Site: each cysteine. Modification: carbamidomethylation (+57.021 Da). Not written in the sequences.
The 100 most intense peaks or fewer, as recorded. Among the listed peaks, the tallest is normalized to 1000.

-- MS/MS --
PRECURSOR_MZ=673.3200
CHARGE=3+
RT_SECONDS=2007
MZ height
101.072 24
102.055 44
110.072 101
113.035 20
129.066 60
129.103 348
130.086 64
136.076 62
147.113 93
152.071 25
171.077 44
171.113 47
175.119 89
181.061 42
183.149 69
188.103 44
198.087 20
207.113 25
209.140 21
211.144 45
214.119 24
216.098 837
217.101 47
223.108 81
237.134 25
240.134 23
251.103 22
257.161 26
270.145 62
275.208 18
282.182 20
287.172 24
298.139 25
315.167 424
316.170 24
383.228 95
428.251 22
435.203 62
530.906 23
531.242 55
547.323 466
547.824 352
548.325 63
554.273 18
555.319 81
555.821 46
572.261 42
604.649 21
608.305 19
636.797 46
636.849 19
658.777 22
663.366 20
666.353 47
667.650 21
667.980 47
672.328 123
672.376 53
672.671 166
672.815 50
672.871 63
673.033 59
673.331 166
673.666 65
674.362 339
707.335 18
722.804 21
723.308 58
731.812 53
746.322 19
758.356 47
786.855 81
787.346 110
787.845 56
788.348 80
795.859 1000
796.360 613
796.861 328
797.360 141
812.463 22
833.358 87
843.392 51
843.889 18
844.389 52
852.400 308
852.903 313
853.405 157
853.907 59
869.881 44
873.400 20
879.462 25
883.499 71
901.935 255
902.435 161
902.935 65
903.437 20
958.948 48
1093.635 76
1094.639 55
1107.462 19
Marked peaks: y13++ at 795.859, b2 at 216.098, y13++ iso1 at 796.360, b3 at 315.167, y1-H2O at 129.103, y13++ iso2 at 796.861, y14++ iso1 at 852.903, y14++ at 852.400, y15++ at 901.935, y15++ iso1 at 902.435, y14++ iso2 at 853.405, y13++ iso3 at 797.360, y13-NH3++ at 787.346, imm H at 110.072, y1 at 147.113, y7 at 833.358, y13-H2O++ at 786.855, y13-NH3++ iso2 at 788.348, internal LP-CO at 183.149, y15++ iso2 at 902.935, y1-NH3 at 130.086, y3 at 435.203, y14++ iso3 at 853.907, y13-NH3++ iso1 at 787.845, y14-H2O++ at 843.392, y16++ at 958.948, b2 iso1 at 217.101, internal PFRQND at 758.356, p-NH3+++ iso1 at 667.980, internal LP at 211.144, a2 at 188.103, y4 at 572.261, y2-H2O at 257.161, b3-NH3 at 298.139, b3 iso1 at 316.170, internal NV at 214.119, a3 at 287.172, imm Q at 101.072, b4 at 428.251, p-NH3+++ at 667.650, b2-H2O at 198.087, y15++ iso3 at 903.437, y6 at 746.322, y14-H2O++ iso1 at 843.889
ID: TNVLPFRQNDSSSHCQK
Confidence in the match: near certain, 99%
Alternatives: none found
PTMs: only the fixed ones
Formula: C83H132N28O29S
Share of listed intensity explained: 63%
Protein match: DNA-directed RNA polymerase II subunit GRINL1A (POLR2M, P0CAP2)
Protein positions: 251-267
Taxon: Homo sapiens
Residues whose order the peaks leave open: P5-D10, C15-Q16

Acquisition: In terms of species, the sample is from Homo sapiens. Experimental condition: strain: K562; material: cytoplasmic fraction; extract: total protein; method: nanoLC-MS/MS Q Exactive Plus, data-dependent. The peptides result from digestion with trypsin. Fragmentation type: HCD.